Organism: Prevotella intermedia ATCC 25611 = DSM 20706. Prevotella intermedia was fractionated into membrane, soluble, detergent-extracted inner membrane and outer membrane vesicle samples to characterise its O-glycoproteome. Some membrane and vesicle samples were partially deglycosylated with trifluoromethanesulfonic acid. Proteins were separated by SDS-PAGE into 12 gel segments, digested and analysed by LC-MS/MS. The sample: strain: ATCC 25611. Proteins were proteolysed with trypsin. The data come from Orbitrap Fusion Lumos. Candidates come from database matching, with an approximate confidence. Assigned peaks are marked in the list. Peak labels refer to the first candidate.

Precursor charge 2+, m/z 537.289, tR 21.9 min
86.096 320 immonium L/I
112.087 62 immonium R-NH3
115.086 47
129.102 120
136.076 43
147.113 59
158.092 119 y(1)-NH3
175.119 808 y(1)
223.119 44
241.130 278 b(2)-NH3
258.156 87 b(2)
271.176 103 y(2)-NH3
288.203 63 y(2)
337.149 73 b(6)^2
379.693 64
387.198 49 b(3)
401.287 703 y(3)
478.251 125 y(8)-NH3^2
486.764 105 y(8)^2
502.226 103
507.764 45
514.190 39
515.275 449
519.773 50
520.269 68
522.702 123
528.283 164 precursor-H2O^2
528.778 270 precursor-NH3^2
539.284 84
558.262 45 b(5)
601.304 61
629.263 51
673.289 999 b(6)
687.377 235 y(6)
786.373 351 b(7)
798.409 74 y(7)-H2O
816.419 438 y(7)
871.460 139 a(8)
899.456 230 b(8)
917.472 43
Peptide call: TREGNDLIR - confident
Modifications: none
Molecular formula: C43H76N16O16
Calculated mass: 1072.5625 Da
Backbone bonds with an ion: 7 of 8
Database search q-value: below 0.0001
Source protein: ATP synthase subunit beta (atpD, A0A0H5B424)
Position in protein: 193-201
Species: Prevotella intermedia
Neutral mass: 1072.563 Da